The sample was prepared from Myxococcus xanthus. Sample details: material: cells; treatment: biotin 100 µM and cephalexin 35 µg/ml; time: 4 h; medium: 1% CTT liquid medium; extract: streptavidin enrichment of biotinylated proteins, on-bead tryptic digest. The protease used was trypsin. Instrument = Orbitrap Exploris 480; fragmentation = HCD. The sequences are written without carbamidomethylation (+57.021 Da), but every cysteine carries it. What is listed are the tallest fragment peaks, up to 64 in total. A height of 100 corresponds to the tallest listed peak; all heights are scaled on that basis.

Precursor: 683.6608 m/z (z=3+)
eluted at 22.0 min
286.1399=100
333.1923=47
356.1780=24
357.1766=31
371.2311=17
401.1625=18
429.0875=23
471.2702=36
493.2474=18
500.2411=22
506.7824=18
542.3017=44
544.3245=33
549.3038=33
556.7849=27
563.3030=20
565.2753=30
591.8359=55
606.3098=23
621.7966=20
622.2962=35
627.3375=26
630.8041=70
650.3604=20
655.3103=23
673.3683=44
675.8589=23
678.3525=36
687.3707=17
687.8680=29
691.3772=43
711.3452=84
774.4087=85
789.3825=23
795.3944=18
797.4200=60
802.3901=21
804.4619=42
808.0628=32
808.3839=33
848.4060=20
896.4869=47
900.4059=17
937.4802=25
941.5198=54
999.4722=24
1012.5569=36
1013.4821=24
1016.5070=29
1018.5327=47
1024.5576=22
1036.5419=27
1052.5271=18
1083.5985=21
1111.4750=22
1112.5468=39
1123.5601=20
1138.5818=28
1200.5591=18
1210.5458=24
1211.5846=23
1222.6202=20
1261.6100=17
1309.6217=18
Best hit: VADLFNEPM[+15.9949]NQTEQQLR
Chance of being right: 0.90
Mods: oxidation on M9
Theoretical neutral mass: 2047.9633 Da
Share of listed intensity explained: 24%
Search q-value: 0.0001
Measured neutral mass: 2047.961 Da
Order not fixed by the main ion series: V1-D3, L4-E7, P8-M9, N10-Q11, Q14-R17
Peak labels: {"b3": 286.1399, "y8-17^2+": 500.2411, "y4": 544.3245, "y10-18^2+": 621.7966, "y10-17^2+": 622.2962, "y10^2+": 630.8041, "y5": 673.3683, "y6": 774.4087, "b7": 789.3825, "y8-17": 999.4722, "y8": 1016.5070}
Another precursor seems to contribute: GEELEHLTYQHPFYER (3+), giving y5 711.3452, b7 808.3839, y6 848.4060, b10 1200.5591